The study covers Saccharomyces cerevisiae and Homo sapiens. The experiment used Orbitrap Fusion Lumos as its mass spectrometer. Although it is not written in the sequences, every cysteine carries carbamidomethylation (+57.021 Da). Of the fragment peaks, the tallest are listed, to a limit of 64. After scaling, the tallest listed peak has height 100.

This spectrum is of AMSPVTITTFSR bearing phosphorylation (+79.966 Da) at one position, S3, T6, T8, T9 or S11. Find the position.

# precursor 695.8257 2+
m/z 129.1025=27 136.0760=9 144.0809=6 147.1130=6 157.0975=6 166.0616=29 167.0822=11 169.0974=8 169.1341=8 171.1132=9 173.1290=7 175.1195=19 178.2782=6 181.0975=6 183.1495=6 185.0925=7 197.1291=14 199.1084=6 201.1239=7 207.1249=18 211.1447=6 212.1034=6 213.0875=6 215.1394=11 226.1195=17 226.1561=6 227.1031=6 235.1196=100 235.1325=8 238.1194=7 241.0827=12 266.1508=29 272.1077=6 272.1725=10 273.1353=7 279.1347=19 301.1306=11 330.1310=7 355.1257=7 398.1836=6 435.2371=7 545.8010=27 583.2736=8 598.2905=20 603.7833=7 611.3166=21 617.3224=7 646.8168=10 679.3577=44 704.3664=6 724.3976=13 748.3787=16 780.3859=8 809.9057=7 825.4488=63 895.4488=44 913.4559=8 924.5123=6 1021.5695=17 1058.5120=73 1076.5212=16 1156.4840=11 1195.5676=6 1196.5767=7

Take y7 at 825.4488, y8 at 924.5123 and y9 at 1021.5695: this evidence fits S3 and not T6. y6 at 724.3976, y7 at 825.4488 and y9 at 1021.5695 can be explained by S3 but not by T8. Ion evidence (y6 at 724.3976, y7 at 825.4488 and y9 at 1021.5695) fits S3, not T9. AMS(ph)PVTITTFSR, modified at S3.

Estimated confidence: firm, 99%
Fragment annotation: 175.1195 -> y1, 611.3166 -> y5, 724.3976 -> y6, 825.4488 -> y7, 924.5123 -> y8, 1021.5695 -> y9, 545.8010 -> y10-H3PO4 2+, 272.1077 -> b3-H3PO4